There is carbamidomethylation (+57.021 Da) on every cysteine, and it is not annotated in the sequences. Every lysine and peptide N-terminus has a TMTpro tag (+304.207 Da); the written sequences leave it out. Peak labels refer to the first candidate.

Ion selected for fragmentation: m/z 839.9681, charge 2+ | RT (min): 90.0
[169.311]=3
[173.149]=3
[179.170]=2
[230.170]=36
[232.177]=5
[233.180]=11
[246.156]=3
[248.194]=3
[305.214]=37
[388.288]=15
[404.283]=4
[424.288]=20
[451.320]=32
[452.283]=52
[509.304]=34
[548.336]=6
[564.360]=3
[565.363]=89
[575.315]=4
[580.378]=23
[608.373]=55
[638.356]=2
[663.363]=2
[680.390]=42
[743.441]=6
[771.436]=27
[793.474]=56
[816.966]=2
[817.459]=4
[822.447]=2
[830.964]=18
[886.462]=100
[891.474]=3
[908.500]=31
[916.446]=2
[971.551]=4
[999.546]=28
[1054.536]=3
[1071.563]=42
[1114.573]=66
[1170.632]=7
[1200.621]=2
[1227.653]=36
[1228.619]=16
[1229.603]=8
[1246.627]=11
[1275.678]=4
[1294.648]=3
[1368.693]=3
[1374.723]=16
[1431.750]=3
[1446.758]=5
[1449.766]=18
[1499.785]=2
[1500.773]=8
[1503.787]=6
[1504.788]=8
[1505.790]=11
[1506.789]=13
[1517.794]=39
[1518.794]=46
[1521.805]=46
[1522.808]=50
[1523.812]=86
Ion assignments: b5 (886.46); y2 (565.36); b7 (1114.57); y4 (793.47); b3 (608.37); b1 (452.28); y6 (1071.56); y3 (680.39); tag ion (305.21); y8 (1227.65); b2 (509.30); y1 (451.32); y5 (908.50); b6 (999.55); b4 (771.44); a3 (580.38); a1 (424.29); parent-H2O^2+ (830.96); b8 (1228.62); y7 (1170.63); a4 (743.44); y2-NH3 (548.34); a6 (971.55); y5-NH3 (891.47); y6-NH3 (1054.54); a8 (1200.62); y3-NH3 (663.36)
Peptide matches:
1. FGVYDIDNK (99%)
Modifications: only the fixed ones
Calculated monoisotopic mass: 1677.9223 Da
Explained intensity: 63%
Bond coverage: 8 of 8
Protein: Copine-3 (CPNE3, O75131)
Location: 77-85
Organism: Homo sapiens

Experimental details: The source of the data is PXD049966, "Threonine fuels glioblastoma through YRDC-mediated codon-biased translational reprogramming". The sample originates from Homo sapiens. The peptides come from proteins digested with trypsin. Note that the data were acquired on Orbitrap Fusion Lumos with HCD fragmentation.